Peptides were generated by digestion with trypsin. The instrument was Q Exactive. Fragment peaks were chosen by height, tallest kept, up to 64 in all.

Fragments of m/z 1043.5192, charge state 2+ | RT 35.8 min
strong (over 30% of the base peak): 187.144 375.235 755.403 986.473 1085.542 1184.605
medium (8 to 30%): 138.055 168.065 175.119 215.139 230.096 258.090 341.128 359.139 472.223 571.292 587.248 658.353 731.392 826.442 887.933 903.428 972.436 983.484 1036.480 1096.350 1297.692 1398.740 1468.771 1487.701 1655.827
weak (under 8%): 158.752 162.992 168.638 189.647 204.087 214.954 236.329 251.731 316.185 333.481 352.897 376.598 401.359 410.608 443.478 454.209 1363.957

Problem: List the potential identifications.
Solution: TLTDPC[+57.0215]TLVVC[+57.0215]APPADSLR
How sure: very high

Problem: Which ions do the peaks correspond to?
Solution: 755.40 is y7; 1085.54 is y10; 986.47 is y9; 1184.61 is y11; 375.24 is y3; 187.14 is a2; 258.09 is int(PC[+57.0215]); 1655.83 is y15; 1297.69 is y12; 359.14 is int(PC[+57.0215]T); 215.14 is b2; 1398.74 is y13; 826.44 is y8; 472.22 is int(PC[+57.0215]TL); 175.12 is y1; 658.35 is y6; 571.29 is int(PC[+57.0215]TLV); 341.13 is int(PC[+57.0215]T-18); 983.48 is b9-18; 230.10 is int(PC[+57.0215]-28); 316.19 is b3

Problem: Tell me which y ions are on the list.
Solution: y1, y3, y6, y7, y8, y9, y10, y11, y12, y13 and y15.